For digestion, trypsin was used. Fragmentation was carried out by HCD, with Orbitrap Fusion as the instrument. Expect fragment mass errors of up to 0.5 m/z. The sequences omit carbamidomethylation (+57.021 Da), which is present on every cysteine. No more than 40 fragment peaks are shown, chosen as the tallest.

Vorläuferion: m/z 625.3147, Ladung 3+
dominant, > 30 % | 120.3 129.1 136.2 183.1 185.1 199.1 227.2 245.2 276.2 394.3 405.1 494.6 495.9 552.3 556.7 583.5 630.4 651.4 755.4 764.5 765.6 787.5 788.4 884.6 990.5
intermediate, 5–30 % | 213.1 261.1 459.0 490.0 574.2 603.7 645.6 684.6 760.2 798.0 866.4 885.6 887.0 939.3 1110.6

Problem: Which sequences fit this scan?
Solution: DVREPSAEPEIVFETR (0.99)

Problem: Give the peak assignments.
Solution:
* 120.3 = F immonium
* 276.2 = y(2)
* 405.1 = y(3)
* 495.9 = y(8)^2
* 552.3 = y(4)
* 603.7 = b(11)-H2O^2 or b(11)-NH3^2
* 651.4 = y(5)
* 755.4 = b(7)
* 764.5 = y(6)
* 765.6 = y(6) iso1
* 866.4 = b(8)-H2O
* 884.6 = b(8)
* 885.6 = b(8) iso1
* 990.5 = y(8)
* 1110.6 = b(10)